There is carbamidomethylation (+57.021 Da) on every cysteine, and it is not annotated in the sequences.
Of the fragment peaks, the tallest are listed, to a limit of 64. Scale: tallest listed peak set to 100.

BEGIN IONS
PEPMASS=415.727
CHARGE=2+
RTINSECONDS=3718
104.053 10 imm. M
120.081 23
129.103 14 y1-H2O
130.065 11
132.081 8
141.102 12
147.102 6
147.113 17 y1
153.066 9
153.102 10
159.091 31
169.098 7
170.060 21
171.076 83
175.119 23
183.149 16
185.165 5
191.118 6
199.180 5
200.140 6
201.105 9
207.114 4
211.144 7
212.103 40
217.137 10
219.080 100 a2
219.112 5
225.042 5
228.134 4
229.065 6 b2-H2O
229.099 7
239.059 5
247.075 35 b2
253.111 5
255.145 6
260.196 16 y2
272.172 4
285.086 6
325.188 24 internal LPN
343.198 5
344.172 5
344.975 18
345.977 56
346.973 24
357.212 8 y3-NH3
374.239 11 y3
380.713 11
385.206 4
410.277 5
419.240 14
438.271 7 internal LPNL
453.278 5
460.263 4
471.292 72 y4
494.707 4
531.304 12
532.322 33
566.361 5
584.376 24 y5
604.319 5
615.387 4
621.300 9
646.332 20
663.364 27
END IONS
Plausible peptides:
1) DMLPNLK [98%]
PTMs: none
Backbone bonds with an ion: 5 of 6
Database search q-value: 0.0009

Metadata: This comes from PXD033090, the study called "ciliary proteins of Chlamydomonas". Organism of origin: Chlamydomonas reinhardtii. Experimental condition: strain: 21gr (CC-1690, mt+); genotype: wild type; material: cilia. The digesting enzyme was trypsin. The mass spectrometer used was Q Exactive HF, with HCD as the fragmentation method.